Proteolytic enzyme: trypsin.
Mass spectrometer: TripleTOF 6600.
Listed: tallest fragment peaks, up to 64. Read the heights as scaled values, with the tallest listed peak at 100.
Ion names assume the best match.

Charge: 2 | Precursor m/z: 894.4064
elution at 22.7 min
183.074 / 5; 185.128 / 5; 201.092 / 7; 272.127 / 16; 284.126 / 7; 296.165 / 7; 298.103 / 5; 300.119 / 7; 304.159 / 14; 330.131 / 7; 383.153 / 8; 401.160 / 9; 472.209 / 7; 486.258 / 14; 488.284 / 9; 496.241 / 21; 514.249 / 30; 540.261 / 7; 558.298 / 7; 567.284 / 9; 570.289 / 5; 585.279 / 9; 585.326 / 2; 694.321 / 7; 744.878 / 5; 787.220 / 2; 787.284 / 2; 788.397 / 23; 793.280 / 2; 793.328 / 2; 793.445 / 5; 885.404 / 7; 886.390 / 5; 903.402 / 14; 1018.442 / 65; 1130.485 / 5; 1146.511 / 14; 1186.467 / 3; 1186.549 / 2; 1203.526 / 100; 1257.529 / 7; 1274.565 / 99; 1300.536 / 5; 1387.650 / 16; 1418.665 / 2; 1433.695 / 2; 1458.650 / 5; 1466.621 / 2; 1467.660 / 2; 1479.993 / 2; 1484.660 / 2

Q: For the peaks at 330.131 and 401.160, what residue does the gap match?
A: That is a gap of 71.029, so it matches alanine (A) (residue mass 71.037).

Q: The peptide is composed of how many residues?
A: The peptide is 18 residues long.

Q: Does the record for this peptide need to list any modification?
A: None to report.

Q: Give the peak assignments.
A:
- 304.159: y(2)+ +ER
- 488.284: y(4)+ +AL
- 788.397: y(8)+
- 903.402: y(9)+ +D
- 1018.442: y(10)+ +D
- 1146.511: y(11)+ +Q
- 1203.526: y(12)+ +G
- 1274.565: y(13)+ +A
- 1387.650: y(14)+ +L
- 694.321: y(14)++
- 330.131: b(3)+ +EAE
- 401.160: b(4)+ +A
- 514.249: b(5)+ +L
- 585.279: b(6)+ +A
- 885.404: b(9)+ +GQD
- 1300.536: b(14)+
- 1484.660: b(16)+ +AL
- 886.390: y(9)-NH3+
- 1257.529: y(13)-NH3+
- 183.074: b(2)-H2O+
- 383.153: b(4)-H2O+
- 496.241: b(5)-H2O+
- 567.284: b(6)-H2O+
- 1466.621: b(16)-H2O+
- 486.258: a(5)+
- 185.128: int AL
- 272.127: int AEA

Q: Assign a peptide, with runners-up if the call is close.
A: EAEALAGQDDGGGEALER
Reliability: 0.99

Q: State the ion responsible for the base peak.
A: That peak, m/z 1203.526, is y(12)+: the last 12 residues (GQDDGGGEALER), charge 1+.